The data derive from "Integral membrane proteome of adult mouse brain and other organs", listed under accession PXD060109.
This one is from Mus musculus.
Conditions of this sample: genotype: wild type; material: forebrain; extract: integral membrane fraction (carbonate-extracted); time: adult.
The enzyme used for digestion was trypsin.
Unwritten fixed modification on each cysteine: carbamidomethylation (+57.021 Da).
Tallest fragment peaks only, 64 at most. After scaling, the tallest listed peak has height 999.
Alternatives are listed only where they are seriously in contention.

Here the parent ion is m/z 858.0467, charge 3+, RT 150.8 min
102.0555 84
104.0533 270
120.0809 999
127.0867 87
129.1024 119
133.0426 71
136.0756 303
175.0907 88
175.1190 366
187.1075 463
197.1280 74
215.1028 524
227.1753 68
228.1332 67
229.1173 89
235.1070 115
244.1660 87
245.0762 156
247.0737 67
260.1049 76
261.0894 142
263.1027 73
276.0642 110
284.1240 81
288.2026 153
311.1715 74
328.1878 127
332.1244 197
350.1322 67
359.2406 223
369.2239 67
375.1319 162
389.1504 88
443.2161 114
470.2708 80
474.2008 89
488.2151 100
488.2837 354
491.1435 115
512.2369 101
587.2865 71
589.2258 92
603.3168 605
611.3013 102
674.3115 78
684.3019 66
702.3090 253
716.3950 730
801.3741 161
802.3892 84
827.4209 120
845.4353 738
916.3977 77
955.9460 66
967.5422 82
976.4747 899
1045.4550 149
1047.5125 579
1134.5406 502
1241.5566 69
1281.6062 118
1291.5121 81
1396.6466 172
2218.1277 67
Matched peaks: 102.0555 = imm. E | 104.0533 = imm. M | 120.0809 = imm. F | 133.0426 = imm. C(cam) | 175.1190 = y1 | 187.1075 = a2 | 215.1028 = b2 | 229.1173 = internal LD | 235.1070 = internal FS | 245.0762 = internal DE | 247.0737 = internal MD | 260.1049 = internal CV | 261.0894 = internal EM | 263.1027 = internal DF | 276.0642 = internal DC | 288.2026 = y2 | 328.1878 = b3 | 332.1244 = internal AME | 350.1322 = internal DFS | 359.2406 = y3 | 375.1319 = internal DCV | 389.1504 = internal LDC | 443.2161 = b4 | 470.2708 = y4-H2O | 474.2008 = internal DCVV | 488.2151 = internal VLDC | 488.2837 = y4 | 491.1435 = internal DEMD | 603.3168 = y5 | 684.3019 = b6-H2O | 702.3090 = b6 | 716.3950 = y6 | 801.3741 = b7 | 827.4209 = y7-H2O | 845.4353 = y7 | 916.3977 = b8 | 976.4747 = y8 | 1045.4550 = b9 | 1047.5125 = y9 | 1134.5406 = y10 | 1281.6062 = y11 | 1291.5121 = b11 | 1396.6466 = y12
Best match: DVLDCVVDEMDFSAMELDEALR - 99%
PTMs: only the fixed ones; Formula: C107H170N26O41S3; Calculated mass: 2571.1179 Da; Intensity explained: 85%; Backbone bonds with an ion: 19 of 21; Species: Mus musculus